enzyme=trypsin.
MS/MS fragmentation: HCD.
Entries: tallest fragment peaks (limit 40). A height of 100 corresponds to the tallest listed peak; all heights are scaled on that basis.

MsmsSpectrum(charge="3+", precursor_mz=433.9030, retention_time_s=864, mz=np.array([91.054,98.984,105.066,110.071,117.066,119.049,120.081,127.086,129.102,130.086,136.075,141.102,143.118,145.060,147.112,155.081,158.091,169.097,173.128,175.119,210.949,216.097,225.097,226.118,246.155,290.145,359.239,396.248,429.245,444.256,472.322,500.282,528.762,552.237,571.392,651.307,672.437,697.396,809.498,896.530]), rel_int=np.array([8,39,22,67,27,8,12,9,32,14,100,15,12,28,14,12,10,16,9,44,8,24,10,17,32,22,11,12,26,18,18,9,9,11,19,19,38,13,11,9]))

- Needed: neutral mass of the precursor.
  The value is 1298.687 Da, the product of (m/z − 1.00728) and 3.

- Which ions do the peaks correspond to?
  175.119 (y1), 246.155 (y2), 359.239 (y3), 472.322 (y4), 571.392 (y5), 672.437 (y6), 809.498 (y7), 896.530 (y8), 145.060 (b2), 158.091 (y1-NH3), 396.248 (y7-H2O++), 117.066 (a2), 216.097 (int(GGT)), 110.071 (H immonium)

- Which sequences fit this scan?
  1) SGGTTSHTVILAR 0.90

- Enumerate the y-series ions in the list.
  y1, y2, y3, y4, y5, y6, y7 and y8.

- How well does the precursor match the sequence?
  With a calculated m/z of 433.9054, the error comes to -5.4 ppm.